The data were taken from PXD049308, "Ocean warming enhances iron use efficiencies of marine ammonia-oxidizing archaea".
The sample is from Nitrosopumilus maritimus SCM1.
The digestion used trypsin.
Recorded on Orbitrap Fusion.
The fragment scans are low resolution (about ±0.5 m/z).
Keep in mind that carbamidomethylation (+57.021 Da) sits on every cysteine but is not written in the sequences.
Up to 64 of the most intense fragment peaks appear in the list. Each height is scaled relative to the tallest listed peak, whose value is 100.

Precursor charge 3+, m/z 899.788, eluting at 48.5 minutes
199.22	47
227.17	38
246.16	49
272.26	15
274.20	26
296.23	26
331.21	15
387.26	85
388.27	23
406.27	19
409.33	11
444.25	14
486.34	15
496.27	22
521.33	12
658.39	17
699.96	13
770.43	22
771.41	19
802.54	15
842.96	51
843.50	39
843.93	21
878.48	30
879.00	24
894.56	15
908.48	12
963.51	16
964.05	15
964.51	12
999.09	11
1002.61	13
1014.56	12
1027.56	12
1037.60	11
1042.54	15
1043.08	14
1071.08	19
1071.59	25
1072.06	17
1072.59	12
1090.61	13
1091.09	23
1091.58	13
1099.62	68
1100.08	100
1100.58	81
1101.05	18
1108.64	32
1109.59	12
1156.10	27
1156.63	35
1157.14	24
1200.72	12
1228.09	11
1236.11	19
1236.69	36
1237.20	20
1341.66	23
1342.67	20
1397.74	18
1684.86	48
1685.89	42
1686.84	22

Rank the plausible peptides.
IICIGGGTGLAPFVSFAQHLHDSGDK, 99%

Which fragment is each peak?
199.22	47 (a2)
227.17	38 (b2)
246.16	49 (unknown)
272.26	15 (unknown)
274.20	26 (unknown)
296.23	26 (unknown)
331.21	15 (unknown)
387.26	85 (b3)
388.27	23 (b3 13C)
406.27	19 (y4)
409.33	11 (unknown)
444.25	14 (unknown)
486.34	15 (unknown)
496.27	22 (unknown)
521.33	12 (y5)
658.39	17 (y6)
699.96	13 (unknown)
770.43	22 (unknown)
771.41	19 (unknown)
802.54	15 (unknown)
842.96	51 (y15^2)
843.50	39 (unknown)
843.93	21 (unknown)
878.48	30 (y16^2)
879.00	24 (unknown)
894.56	15 (unknown)
908.48	12 (y8)
963.51	16 (y18^2)
964.05	15 (unknown)
964.51	12 (unknown)
999.09	11 (unknown)
1002.61	13 (unknown)
1014.56	12 (unknown)
1027.56	12 (unknown)
1037.60	11 (unknown)
1042.54	15 (y20^2)
1043.08	14 (unknown)
1071.08	19 (y21^2)
1071.59	25 (unknown)
1072.06	17 (unknown)
1072.59	12 (unknown)
1090.61	13 (y10-NH3 or y22-H2O^2)
1091.09	23 (unknown)
1091.58	13 (unknown)
1099.62	68 (y22^2)
1100.08	100 (unknown)
1100.58	81 (unknown)
1101.05	18 (unknown)
1108.64	32 (unknown)
1109.59	12 (unknown)
1156.10	27 (y23^2)
1156.63	35 (unknown)
1157.14	24 (unknown)
1200.72	12 (unknown)
1228.09	11 (unknown)
1236.11	19 (y24^2)
1236.69	36 (unknown)
1237.20	20 (unknown)
1341.66	23 (y12)
1342.67	20 (y12 13C)
1397.74	18 (unknown)
1684.86	48 (y15)
1685.89	42 (y15 13C)
1686.84	22 (unknown)